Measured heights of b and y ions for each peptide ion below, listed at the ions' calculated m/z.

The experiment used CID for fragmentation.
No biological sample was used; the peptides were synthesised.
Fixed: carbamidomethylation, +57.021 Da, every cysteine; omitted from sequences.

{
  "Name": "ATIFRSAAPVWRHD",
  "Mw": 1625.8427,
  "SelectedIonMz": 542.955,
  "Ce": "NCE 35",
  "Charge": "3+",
  "mz_values": [173.0921, 214.1060, 271.1037, 286.1761, 295.1765, 307.1457, 338.6925, 356.6799, 374.2110, 405.2063, 409.7296, 427.2048, 433.2445, 440.7249, 458.2560, 476.2434, 507.7902, 519.7594, 589.3456, 597.8100, 613.2841, 671.3442, 676.3777, 678.8804, 712.3525, 727.8862, 747.4099, 747.4148, 778.4100, 809.4053, 818.4519, 880.4424, 915.5047, 951.4796, 1014.5731, 1038.5116, 1200.6523],
  "intensity_values": [23, 11, 37, 6, 21, 34, 82, 22, 31, 999, 42, 85, 16, 157, 183, 113, 76, 145, 26, 35, 357, 316, 28, 109, 152, 617, 267, 267, 52, 322, 555, 35, 4, 14, 22, 2, 1],
  "annotation": ["b2", "y3^2", "y2", "b3", "b5^2", "y4^2", "b6^2", "y5^2", "b7^2", "y6^2", "b8^2", "y3", "b4", "y7^2", "b9^2", "y8^2", "b10^2", "y9^2", "b5", "y10^2", "y4", "y11^2", "b6", "b12^2", "y5", "y12^2", "b13^2", "b7", "y13^2", "y6", "b8", "y7", "b9", "y8", "b10", "y9", "b11"]
}

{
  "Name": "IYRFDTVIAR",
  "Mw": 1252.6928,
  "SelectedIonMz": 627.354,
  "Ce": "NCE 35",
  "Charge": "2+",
  "mz_values": [175.1190, 246.1561, 277.1547, 280.1818, 348.1792, 359.2401, 398.7030, 411.2294, 433.2558, 448.2372, 458.3085, 489.2800, 504.7793, 540.2979, 559.3562, 570.8116, 580.3242, 674.3832, 695.3511, 796.3988, 821.4516, 895.4672, 977.5527, 1008.5513, 1079.5884, 1140.6160],
  "intensity_values": [3, 25, 42, 4, 10, 35, 10, 9, 126, 1, 54, 109, 21, 19, 999, 62, 34, 144, 968, 39, 370, 225, 28, 240, 353, 1],
  "annotation": ["y1", "y2", "b2", "y5^2", "b5^2", "y3", "b6^2", "y7^2", "b3", "b7^2", "y4", "y8^2", "b8^2", "b9^2", "y5", "y9^2", "b4", "y6", "b5", "b6", "y7", "b7", "y8", "b8", "b9", "y9"]
}

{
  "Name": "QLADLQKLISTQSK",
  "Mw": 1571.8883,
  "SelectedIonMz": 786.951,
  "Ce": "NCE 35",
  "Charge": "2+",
  "mz_values": [234.1448, 242.1499, 313.1870, 362.2034, 399.2294, 428.2140, 452.7767, 463.2511, 512.3135, 541.2980, 550.2831, 573.3481, 606.3533, 630.8615, 663.3672, 666.3801, 669.3566, 670.3826, 713.8986, 722.9221, 776.4512, 797.4516, 904.5462, 910.5356, 1023.6197, 1032.6047, 1110.6517, 1145.6888, 1211.6995, 1260.7158, 1331.7529, 1339.7579, 1426.7900, 1444.8369],
  "intensity_values": [108, 55, 72, 102, 88, 149, 59, 258, 98, 182, 999, 608, 48, 196, 597, 571, 191, 190, 421, 679, 688, 66, 548, 178, 549, 440, 91, 411, 69, 117, 228, 132, 158, 58],
  "annotation": ["y2", "b2", "b3", "y3", "b7^2", "b4", "y8^2", "y4", "b9^2", "b5", "y5", "y10^2", "b11^2", "y11^2", "y6", "y12^2", "b6", "b12^2", "b13^2", "y13^2", "y7", "b7", "y8", "b8", "b9", "y9", "b10", "y10", "b11", "y11", "y12", "b12", "b13", "y13"]
}